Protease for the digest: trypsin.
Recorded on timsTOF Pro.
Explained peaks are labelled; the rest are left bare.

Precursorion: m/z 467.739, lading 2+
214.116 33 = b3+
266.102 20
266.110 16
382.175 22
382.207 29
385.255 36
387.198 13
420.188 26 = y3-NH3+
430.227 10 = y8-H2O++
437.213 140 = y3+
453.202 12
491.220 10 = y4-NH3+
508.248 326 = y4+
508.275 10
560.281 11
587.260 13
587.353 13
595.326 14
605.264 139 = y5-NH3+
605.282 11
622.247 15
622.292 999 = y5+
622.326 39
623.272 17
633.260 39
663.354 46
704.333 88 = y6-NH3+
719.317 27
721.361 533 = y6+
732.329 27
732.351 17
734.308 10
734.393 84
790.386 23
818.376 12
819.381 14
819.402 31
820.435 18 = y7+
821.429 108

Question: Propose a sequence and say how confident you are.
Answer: {"GGVVNAFDR": "99%"}

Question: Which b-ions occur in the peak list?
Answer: b3.

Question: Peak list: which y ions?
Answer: y3, y4, y5, y6 and y7.